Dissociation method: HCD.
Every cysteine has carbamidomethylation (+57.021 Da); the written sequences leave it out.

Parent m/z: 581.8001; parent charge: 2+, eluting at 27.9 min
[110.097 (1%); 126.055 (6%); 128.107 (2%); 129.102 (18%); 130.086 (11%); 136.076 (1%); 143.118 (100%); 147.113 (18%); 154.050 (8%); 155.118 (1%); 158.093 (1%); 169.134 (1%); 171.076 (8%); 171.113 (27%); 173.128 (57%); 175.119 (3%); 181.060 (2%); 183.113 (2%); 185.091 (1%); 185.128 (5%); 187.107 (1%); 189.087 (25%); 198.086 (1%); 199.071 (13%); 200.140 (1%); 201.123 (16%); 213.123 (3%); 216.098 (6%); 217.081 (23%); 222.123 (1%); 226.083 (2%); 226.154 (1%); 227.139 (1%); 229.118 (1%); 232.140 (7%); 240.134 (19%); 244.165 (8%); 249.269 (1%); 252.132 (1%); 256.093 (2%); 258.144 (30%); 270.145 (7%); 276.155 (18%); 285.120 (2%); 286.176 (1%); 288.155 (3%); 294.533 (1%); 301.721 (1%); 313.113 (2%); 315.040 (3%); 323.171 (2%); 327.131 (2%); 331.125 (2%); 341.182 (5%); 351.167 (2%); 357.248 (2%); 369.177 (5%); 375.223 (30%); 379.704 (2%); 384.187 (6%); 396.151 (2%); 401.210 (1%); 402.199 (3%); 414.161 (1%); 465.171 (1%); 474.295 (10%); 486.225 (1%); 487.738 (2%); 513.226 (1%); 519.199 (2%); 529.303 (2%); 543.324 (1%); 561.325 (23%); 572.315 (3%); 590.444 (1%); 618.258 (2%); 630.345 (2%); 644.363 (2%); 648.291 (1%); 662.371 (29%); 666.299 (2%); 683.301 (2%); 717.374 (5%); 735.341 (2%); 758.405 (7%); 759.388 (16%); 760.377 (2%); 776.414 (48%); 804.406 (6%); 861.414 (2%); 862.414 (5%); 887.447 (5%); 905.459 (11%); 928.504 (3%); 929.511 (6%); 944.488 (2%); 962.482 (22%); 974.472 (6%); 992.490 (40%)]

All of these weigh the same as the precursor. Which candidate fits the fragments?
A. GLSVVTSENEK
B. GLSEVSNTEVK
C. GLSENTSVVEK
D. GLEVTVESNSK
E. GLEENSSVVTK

C. Per candidate, the matched b and y ions number 8 for A, 7 for B, 12 for C, 3 for D and 3 for E.

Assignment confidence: 99%
Annotation:
y(1)-H2O 129.102
y(1)-NH3 130.086
a(2) 143.118
y(1) 147.113
internal TS-H2O 171.076
b(2) 171.113
internal LS-CO 173.128
internal LS-H2O 183.113
internal SV 187.107
internal TS 189.087
internal NT-H2O 198.086
internal SE-H2O 199.071
internal LS 201.123
internal NT 216.098
internal SE 217.081
internal VE 229.118
b(3)-H2O 240.134
b(3) 258.144
internal TSV-H2O 270.145
y(2) 276.155
internal SVV 286.176
internal TSV 288.155
internal SEN-H2O 313.113
internal SEN 331.125
b(4)-H2O 369.177
y(3) 375.223
y(7)-H2O^2 379.704
internal NTSV 402.199
y(4) 474.295
y(9)-H2O^2 487.738
y(5) 561.325
y(6)-H2O 644.363
y(6) 662.371
y(7)-H2O 758.405
y(7)-NH3 759.388
y(7) 776.414
b(9) 887.447
y(8) 905.459
y(9)-H2O 974.472
y(9) 992.490